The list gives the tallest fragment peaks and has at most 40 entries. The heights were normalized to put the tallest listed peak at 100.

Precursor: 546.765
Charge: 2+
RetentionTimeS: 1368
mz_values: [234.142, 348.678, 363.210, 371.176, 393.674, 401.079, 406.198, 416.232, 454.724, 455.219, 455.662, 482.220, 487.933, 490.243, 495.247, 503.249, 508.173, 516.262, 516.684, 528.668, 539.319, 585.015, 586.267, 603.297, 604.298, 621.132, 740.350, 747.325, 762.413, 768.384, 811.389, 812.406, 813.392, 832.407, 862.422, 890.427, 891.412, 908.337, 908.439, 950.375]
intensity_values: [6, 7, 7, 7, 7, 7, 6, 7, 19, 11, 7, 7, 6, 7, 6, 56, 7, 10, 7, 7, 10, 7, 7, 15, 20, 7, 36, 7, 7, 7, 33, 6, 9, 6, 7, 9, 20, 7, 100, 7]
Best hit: SPPAHSGFHR (confident)
Modifications: none | Monoisotopic mass: 1091.5261 Da | Matched intensity: 58% | Backbone bonds with an ion: 6 of 9 | Cleavage: one end was not made by the enzyme
Fragment annotation: {"y4+": 516.262, "y5+ +S": 603.297, "y6+ +H": 740.350, "y7+ +A": 811.389, "y7++": 406.198, "y8+ +P": 908.439, "y8++": 454.724, "y9++ +P": 503.249, "y5-NH3+": 586.267, "y8-H2O+": 890.427, "y8-NH3+": 891.412}

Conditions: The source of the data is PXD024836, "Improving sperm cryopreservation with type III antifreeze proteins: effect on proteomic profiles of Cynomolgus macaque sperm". Experimental condition: organism: Macaca fascicularis; material: sperm. Digestion of the proteins employed trypsin. Tandem mass spectra were obtained on timsTOF Pro.